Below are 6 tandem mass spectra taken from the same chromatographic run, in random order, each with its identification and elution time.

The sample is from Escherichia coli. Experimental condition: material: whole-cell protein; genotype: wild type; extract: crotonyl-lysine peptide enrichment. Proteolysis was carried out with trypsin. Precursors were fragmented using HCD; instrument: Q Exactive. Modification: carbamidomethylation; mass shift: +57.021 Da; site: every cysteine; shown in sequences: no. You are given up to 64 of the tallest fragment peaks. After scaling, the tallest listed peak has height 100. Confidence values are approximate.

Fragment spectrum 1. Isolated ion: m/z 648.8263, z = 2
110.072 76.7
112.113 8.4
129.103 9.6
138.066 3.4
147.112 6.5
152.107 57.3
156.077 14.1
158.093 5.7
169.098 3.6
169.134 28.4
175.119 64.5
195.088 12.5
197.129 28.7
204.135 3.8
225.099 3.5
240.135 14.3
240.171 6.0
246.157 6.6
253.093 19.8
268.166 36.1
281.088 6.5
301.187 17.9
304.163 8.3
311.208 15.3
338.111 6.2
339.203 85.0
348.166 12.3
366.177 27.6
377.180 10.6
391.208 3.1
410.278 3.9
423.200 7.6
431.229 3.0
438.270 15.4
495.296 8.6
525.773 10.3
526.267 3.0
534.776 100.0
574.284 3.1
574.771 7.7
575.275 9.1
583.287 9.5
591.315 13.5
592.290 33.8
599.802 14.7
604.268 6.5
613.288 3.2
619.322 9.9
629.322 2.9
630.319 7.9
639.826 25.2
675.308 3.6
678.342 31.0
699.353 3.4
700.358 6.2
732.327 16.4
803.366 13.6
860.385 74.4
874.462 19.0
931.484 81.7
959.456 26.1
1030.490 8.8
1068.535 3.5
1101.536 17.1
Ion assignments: 110.072 -> imm(H) | 158.093 -> y1-NH3 | 175.119 -> y1 | 195.088 -> int HG | 225.099 -> int DH-CO | 253.093 -> int DH | 348.166 -> b3-H2O | 366.177 -> b3 | 377.180 -> y3 | 391.208 -> int HGK[Crotonyl] | 423.200 -> b4 | 525.773 -> y9-H2O(2+) | 526.267 -> y9-NH3(2+) | 534.776 -> y9(2+) | 574.284 -> y5-NH3 | 583.287 -> y10-H2O(2+) | 591.315 -> y5 | 592.290 -> y10(2+) | 619.322 -> b5 | 639.826 -> precursor-H2O(2+) | 678.342 -> y6 | 874.462 -> y7 | 931.484 -> y8 | 1068.535 -> y9
Suggested sequence: IDHGK[Crotonyl]STLSDR
Match confidence: fairly high
Competing matches: none in contention
Elution time: 5.2 minutes

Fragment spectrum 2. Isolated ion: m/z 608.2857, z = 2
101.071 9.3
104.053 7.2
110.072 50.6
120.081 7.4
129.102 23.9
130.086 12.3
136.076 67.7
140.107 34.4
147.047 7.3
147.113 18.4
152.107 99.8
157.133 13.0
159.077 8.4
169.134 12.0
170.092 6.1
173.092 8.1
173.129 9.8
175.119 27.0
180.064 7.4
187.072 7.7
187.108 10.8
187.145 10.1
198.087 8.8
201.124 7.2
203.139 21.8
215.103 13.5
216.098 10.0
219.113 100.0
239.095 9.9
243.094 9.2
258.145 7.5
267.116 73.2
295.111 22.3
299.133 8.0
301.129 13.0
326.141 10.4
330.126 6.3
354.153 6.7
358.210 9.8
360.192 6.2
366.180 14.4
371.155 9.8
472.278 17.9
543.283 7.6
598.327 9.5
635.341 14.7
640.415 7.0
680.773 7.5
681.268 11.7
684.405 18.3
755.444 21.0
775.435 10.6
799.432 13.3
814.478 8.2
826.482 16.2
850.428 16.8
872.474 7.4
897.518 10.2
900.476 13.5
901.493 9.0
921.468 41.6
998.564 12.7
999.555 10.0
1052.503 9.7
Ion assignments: 101.071 -> imm(Q) | 104.053 -> imm(M) | 129.102 -> y1-H2O | 130.086 -> y1-NH3 | 136.076 -> imm(Y) | 147.113 -> y1 | 258.145 -> y2-H2O | 267.116 -> a2 | 295.111 -> b2 | 472.278 -> y3 | 635.341 -> y4 | 850.428 -> y6 | 921.468 -> y7 | 1052.503 -> y8
Suggested sequence: YMASQYK[Crotonyl]EK
Match confidence: fairly high
Competing matches: none in contention
Elution time: 9.2 minutes

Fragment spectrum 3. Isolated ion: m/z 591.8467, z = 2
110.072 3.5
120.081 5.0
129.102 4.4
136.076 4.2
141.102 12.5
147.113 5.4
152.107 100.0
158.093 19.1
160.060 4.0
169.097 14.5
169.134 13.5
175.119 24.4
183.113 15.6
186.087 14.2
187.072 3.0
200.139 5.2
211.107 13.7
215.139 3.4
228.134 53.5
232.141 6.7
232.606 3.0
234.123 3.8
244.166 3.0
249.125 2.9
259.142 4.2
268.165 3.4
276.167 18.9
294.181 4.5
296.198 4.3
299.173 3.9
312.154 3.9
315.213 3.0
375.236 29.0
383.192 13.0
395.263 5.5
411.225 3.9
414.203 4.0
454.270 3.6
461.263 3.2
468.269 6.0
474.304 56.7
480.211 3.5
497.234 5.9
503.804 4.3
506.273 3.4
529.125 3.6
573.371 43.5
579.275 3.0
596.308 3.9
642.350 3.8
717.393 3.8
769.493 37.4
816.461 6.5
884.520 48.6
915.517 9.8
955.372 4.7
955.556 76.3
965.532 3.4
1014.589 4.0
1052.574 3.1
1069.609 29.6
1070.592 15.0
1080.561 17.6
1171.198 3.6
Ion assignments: 158.093 -> y1-NH3 | 175.119 -> y1 | 186.087 -> int NA | 187.072 -> int AD | 200.139 -> a2 | 211.107 -> b2-NH3 | 228.134 -> b2 | 259.142 -> y2-NH3 | 276.167 -> y2 | 296.198 -> int K[Crotonyl]V | 299.173 -> b3 | 312.154 -> int DK[Crotonyl] | 375.236 -> y3 | 383.192 -> int ADK[Crotonyl] | 395.263 -> int K[Crotonyl]VV | 411.225 -> int DK[Crotonyl]V | 414.203 -> b4 | 454.270 -> b8(2+) | 474.304 -> y4 | 497.234 -> int NADK[Crotonyl] | 573.371 -> y5 | 769.493 -> y6 | 884.520 -> y7 | 955.556 -> y8 | 1052.574 -> y9-NH3 | 1069.609 -> y9
Suggested sequence: INADK[Crotonyl]VVVTR
Match confidence: fairly high
Competing matches: none in contention
Elution time: 15.8 minutes

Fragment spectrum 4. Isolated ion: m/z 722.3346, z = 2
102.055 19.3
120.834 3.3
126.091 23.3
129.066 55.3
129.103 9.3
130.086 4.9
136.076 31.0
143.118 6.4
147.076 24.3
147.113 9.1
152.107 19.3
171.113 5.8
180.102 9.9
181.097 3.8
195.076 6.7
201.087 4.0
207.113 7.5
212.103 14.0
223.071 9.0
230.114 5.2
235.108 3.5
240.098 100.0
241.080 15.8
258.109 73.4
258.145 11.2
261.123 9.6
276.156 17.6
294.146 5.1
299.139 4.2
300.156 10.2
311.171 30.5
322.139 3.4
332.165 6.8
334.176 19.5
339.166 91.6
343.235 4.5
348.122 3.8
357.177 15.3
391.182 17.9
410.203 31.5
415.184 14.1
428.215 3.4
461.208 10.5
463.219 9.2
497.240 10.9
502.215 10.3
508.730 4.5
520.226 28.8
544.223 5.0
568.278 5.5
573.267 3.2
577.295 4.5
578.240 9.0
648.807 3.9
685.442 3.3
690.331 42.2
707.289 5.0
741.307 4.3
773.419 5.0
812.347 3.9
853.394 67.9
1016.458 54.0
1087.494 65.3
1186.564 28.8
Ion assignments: 102.055 -> a1 | 126.091 -> imm(K(ac)-NH3) | 129.103 -> y1-H2O | 130.086 -> y1-NH3 | 136.076 -> imm(Y) | 143.118 -> imm(K(ac)) | 147.113 -> y1 | 171.113 -> int VA | 207.113 -> int AY-CO | 230.114 -> a2 | 235.108 -> int AY | 240.098 -> b2-H2O | 241.080 -> b2-NH3 | 258.109 -> b2 | 258.145 -> y2-H2O | 276.156 -> y2 | 300.156 -> int K[Acetyl]E | 334.176 -> int YK[Acetyl] | 339.166 -> b3-H2O | 357.177 -> b3 | 391.182 -> y3 | 410.203 -> b4-H2O | 415.184 -> int K[Acetyl]ED | 428.215 -> b4 | 463.219 -> int YK[Acetyl]E | 497.240 -> int YYK[Acetyl] | 502.215 -> y4-H2O | 508.730 -> y7(2+) | 520.226 -> y4 | 544.223 -> int K[Acetyl]EDE | 568.278 -> int AYYK[Acetyl] | 573.267 -> b5-H2O | 648.807 -> y10-H2O(2+) | 690.331 -> y5 | 853.394 -> y6 | 1016.458 -> y7 | 1087.494 -> y8 | 1186.564 -> y9
Suggested sequence: EQVAYYK[Acetyl]EDEK
Match confidence: fairly high
Competing matches: none in contention
Elution time: 8.3 minutes

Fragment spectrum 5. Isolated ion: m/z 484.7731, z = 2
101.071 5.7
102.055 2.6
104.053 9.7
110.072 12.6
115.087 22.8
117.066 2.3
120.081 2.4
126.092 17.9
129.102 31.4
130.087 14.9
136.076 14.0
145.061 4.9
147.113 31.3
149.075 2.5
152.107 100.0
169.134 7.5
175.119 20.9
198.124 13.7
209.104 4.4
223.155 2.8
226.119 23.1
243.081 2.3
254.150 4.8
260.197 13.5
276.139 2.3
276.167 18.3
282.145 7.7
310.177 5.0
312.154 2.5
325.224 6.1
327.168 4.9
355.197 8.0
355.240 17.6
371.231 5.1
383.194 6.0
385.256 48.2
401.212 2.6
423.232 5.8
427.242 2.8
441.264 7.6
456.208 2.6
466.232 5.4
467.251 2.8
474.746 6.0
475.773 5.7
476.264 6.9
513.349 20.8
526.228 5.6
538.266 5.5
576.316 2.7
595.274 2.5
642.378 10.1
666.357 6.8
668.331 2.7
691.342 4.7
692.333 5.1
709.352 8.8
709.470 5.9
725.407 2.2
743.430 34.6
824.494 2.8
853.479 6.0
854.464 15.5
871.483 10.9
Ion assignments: 101.071 -> imm(Q) | 102.055 -> imm(E) | 129.102 -> y1-H2O | 130.087 -> y1-NH3 | 147.113 -> y1 | 198.124 -> a2 | 226.119 -> b2 | 260.197 -> y2 | 282.145 -> b5-NH3(2+) | 327.168 -> b3 | 355.197 -> int TGK[Crotonyl] | 371.231 -> y3-H2O | 383.194 -> int GK[Crotonyl]E | 427.242 -> y7-H2O(2+) | 475.773 -> precursor-H2O(2+) | 476.264 -> precursor-NH3(2+) | 642.378 -> y5 | 691.342 -> b6-H2O | 709.352 -> b6 | 743.430 -> y6 | 853.479 -> y7-H2O | 854.464 -> y7-NH3 | 871.483 -> y7
Suggested sequence: PQTGK[Crotonyl]EIK
Match confidence: fairly high
Competing matches: none in contention
Elution time: 5.0 minutes

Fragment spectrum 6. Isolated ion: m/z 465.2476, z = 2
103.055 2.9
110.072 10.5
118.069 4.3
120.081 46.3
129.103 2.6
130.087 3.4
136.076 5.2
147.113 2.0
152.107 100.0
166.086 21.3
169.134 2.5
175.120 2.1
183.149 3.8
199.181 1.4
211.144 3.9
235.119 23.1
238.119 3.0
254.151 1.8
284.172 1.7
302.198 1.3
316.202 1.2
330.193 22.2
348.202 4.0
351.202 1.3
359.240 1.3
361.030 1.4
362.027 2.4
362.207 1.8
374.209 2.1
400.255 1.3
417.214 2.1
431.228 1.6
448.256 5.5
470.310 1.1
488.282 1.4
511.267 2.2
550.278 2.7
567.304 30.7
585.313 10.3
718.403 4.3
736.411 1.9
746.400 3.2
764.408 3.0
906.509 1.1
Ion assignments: 110.072 -> imm(H) | 120.081 -> imm(F) | 136.076 -> imm(Y) | 166.086 -> y1 | 183.149 -> int PI-CO | 211.144 -> int PI | 235.119 -> b2 | 254.151 -> int GK[Crotonyl] | 330.193 -> b3-H2O | 348.202 -> b3 | 362.207 -> y2 | 374.209 -> int PIY | 417.214 -> int YGK[Crotonyl] | 431.228 -> int PIYG | 511.267 -> b4 | 550.278 -> b5-H2O | 736.411 -> a6 | 746.400 -> b6-H2O | 764.408 -> b6
Suggested sequence: HPIYGK[Crotonyl]F
Match confidence: fairly high
Competing matches: none in contention
Elution time: 21.0 minutes